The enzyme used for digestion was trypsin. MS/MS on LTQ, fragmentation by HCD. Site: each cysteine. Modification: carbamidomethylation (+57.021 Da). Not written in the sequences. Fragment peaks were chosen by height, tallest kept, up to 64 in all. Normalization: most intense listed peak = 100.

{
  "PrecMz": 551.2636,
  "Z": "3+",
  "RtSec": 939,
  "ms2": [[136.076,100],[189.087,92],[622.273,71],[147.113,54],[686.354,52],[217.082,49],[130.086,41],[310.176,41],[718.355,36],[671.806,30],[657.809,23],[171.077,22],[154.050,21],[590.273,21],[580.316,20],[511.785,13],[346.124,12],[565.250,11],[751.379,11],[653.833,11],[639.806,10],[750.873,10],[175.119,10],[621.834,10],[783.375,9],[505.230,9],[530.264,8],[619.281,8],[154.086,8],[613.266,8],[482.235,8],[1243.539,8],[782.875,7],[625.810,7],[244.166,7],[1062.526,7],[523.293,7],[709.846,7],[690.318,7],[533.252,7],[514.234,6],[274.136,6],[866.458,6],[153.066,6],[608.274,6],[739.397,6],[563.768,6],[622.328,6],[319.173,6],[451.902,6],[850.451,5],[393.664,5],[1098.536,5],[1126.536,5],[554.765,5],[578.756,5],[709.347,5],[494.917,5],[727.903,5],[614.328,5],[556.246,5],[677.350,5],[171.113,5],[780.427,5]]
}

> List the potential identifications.
SEEM[+15.9949]HRLTENVYK, probability 99%

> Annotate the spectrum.
130.086 y1-NH3+; 136.076 Y immonium; 147.113 y1+; 189.087 a2+; 217.082 b2+; 310.176 y2+; 346.124 b3+; 393.664 b6++; 511.785 y8++; 556.246 b9-H2O++; 565.250 b9++; 580.316 y9++; 613.266 b10-H2O++; 621.834 y10-CH4SO++; 622.273 b10++; 653.833 y10++; 671.806 b11++; 686.354 y11-CH4SO++; 709.347 y11-H2O++; 709.846 y11-NH3++; 718.355 y11++; 750.873 y12-CH4SO++; 751.379 y12-CH4SO++ 13C; 782.875 y12++; 783.375 y12++ 13C; 866.458 y7+; 1243.539 b10+

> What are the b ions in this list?
b2, b3, b6, b9, b10 and b11.

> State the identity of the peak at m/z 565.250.
mz=565.250; ion=b9++; description=the first 9 residues (SEEMHRLTE), charge 2+

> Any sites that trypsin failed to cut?
Yes, 1: after R6.

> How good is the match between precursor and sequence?
Computed m/z 551.2630, giving +1.1 ppm error.